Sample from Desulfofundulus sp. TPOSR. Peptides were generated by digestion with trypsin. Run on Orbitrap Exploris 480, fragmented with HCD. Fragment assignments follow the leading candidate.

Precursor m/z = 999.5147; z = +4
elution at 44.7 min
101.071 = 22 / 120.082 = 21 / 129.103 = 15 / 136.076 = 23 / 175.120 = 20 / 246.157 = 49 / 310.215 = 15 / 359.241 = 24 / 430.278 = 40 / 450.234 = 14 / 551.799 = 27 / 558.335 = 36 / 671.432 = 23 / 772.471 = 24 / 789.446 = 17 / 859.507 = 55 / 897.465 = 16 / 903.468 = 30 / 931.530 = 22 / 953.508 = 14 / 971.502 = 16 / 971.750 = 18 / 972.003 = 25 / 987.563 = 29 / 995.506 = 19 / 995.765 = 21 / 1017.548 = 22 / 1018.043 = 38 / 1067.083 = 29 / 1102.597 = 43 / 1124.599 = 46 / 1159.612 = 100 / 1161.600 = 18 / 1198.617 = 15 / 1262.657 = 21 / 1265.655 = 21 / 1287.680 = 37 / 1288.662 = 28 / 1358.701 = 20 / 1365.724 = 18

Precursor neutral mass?
Neutral mass = 4 × (m/z − 1.00728) = 3994.030 Da.

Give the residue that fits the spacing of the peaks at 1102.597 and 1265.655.
The distance between the peaks is 163.058, which fits the residue mass of tyrosine (Y), 163.063.

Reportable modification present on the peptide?
No modifications to list.

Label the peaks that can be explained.
101.071  Q immonium
120.082  F immonium
136.076  Y immonium
175.120  y1
246.157  y2
359.241  y3
430.278  y4
551.799  b11^2
558.335  y5
671.432  y6
772.471  y7
789.446  b7
859.507  y8
903.468  b25^3
931.530  b9
953.508  b18^2
987.563  y9
1017.548  b19^2
1018.043  b19^2 M+1
1067.083  b20^2
1102.597  b11
1124.599  b21^2
1159.612  y11
1265.655  b12
1287.680  y12
1358.701  y13

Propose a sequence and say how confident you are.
{"KGFLETLAANGYVEGKNLQVDFQNAQGDQSTLQAIAR": "99%"}

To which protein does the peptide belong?
Putative ABC transport system substrate-binding protein (SAMN02745219_02680, A0A1M6JRJ3, Desulfofundulus thermosubterraneus), residues 54 to 90.

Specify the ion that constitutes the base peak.
It is y11 at m/z 1159.612: the last 11 residues (GDQSTLQAIAR), charge 1+.

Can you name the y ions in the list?
y1, y2, y3, y4, y5, y6, y7, y8, y9, y11, y12 and y13.

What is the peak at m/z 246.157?
m/z 246.157 corresponds to y2, i.e. the last 2 residues (AR), charge 1+.